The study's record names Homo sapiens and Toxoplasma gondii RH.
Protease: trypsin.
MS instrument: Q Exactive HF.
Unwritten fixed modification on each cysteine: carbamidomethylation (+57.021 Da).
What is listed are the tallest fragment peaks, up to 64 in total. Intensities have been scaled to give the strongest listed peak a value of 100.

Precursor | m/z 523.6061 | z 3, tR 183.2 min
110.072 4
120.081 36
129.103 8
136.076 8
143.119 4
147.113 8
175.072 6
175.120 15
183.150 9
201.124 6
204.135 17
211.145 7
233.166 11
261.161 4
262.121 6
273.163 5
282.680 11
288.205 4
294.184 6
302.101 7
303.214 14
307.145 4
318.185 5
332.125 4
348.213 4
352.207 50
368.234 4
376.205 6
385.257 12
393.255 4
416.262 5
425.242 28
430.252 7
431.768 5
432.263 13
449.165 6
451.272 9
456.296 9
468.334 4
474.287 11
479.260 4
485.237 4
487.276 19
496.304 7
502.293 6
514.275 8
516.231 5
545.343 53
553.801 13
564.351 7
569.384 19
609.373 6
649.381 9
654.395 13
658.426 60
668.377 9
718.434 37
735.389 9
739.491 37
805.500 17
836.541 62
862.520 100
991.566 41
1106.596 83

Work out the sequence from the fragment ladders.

With m/z 523.6061 and charge 3+, the precursor has a neutral mass of 1567.796 Da.

y ions in order from the C-terminus, measured from water plus a proton (19.018):
y1 175.120: +156.102 = R
y2 303.214: +128.094 = K
y3 432.263: +129.049 = E
y4 545.343: +113.080 = L/I
y5 658.426: +113.083 = L/I
y6 805.500: +147.074 = F
y7 862.520: +57.020 = G
y8 991.566: +129.046 = E
y9 1106.596: +115.030 = D
Whole peptide (MH+) minus the last y ion: 462.21 = a stretch that the mass alone does not identify

These steps get as far as <gap 462.21>DEGFLLEKR, leaving the gaps open. Mass does not tell L from I, so L stands for either.

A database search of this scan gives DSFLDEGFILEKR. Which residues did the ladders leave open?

DSFL accounts for the 462.21 gap (calc. 462.211).
Calculated mass 1567.788 Da; observed 1567.796 Da.

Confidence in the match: 99%
What each peak is: 120.081: imm(F), 175.072: a2+, 175.120: y1+, 233.166: internal-FL-CO, 261.161: internal-FL, 302.101: internal-DEG, 303.214: y2+, 318.185: internal-GFI, 332.125: b3-H2O+, 431.768: y7++, 432.263: y3+, 487.276: y8-H2O++, 545.343: y4+, 553.801: y9++, 658.426: y5+, 805.500: y6+, 862.520: y7+, 991.566: y8+, 1106.596: y9+